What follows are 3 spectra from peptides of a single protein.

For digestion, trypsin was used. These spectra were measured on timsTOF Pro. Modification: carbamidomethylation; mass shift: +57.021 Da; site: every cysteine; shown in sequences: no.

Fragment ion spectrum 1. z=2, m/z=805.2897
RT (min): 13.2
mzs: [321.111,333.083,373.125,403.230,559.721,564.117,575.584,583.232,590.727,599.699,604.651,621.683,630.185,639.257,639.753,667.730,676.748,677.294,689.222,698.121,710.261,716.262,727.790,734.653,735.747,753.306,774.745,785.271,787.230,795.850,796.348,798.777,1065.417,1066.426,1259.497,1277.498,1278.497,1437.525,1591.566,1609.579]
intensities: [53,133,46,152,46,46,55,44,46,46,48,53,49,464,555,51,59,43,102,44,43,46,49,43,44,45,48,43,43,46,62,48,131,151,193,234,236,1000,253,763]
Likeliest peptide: GDCPDGSDENCVER
Match confidence: 99%
Fragment assignments: 333.083 = b3, 403.230 = y3, 590.727 = y10++, 639.257 = y11++, 639.753 = y11++ isotope, 677.294 = y5, 689.222 = b7, 710.261 = y12-H2O++, 1065.417 = y9, 1066.426 = y9 isotope, 1259.497 = y11-H2O, 1277.498 = y11, 1278.497 = y11 isotope, 1437.525 = y12, 1609.579 = precursor

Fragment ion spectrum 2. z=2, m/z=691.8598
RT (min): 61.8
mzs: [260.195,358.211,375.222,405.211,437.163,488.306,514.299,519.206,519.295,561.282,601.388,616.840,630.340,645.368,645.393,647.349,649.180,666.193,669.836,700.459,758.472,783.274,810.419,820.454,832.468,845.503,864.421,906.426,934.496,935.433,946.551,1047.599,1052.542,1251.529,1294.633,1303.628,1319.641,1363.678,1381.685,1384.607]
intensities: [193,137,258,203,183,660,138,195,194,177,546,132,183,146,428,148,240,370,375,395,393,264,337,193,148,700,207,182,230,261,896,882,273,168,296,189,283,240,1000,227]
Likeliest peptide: DGYTTSLLQGSLK
Match confidence: 99%
Fragment assignments: 260.195 = y2, 437.163 = b4, 514.299 = y5-H2O, 645.393 = y6, 758.472 = y7, 845.503 = y8, 946.551 = y9, 1047.599 = y10

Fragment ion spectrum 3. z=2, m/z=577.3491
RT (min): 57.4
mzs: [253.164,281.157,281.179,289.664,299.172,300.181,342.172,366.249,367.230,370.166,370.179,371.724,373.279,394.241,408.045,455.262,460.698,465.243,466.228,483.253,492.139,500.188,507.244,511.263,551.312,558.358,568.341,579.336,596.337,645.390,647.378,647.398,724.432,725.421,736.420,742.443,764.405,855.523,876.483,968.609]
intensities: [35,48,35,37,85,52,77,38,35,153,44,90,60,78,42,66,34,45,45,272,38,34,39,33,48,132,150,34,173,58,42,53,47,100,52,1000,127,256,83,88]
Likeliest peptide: QGLIPSGQILK
Match confidence: 99%
Fragment assignments: 281.157 = b3-H2O, 299.172 = b3, 371.724 = y7++, 373.279 = y3, 394.241 = b4-H2O, 483.253 = int. PSGQI, 558.358 = y5, 568.341 = precursor-H2O++, 596.337 = b6, 645.390 = y6, 724.432 = y7-H2O, 725.421 = y7-NH3, 742.443 = y7, 855.523 = y8, 876.483 = b9-H2O, 968.609 = y9

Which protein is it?
Low-density lipoprotein receptor-related protein 2-like (LOC116048902, A0A8C9XQ48, Sander lucioperca).